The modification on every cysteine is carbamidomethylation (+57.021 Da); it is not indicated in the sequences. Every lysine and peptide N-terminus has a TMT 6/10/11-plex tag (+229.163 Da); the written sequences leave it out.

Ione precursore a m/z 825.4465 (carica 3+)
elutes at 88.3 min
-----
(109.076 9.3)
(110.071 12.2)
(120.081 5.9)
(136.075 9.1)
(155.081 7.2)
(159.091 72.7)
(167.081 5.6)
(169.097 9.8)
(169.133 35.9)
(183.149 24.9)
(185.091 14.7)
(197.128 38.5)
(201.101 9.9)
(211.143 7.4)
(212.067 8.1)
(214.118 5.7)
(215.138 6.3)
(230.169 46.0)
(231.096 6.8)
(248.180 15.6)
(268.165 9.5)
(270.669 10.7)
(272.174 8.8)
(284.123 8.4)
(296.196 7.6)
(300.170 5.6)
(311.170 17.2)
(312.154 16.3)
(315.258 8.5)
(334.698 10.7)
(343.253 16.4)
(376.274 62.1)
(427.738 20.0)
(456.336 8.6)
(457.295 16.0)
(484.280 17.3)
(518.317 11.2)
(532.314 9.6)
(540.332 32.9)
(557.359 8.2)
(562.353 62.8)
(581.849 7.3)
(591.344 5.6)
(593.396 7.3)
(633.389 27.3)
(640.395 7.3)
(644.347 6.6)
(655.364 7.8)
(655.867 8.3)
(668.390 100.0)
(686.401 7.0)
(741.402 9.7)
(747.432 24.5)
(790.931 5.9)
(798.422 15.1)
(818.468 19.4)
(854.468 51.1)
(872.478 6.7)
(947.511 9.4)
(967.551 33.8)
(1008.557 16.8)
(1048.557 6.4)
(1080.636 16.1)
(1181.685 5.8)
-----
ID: no peptide assigned

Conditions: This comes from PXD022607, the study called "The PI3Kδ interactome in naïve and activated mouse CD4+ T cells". Species: Mus musculus. The sample: material: CD4+ T cell blasts; extract: streptavidin affinity purification; mixed: p110δ-AviTag vs control pull-down, unstimulated vs TCR-stimulated. The digesting enzyme was trypsin. Run on Q Exactive Plus, fragmented with HCD.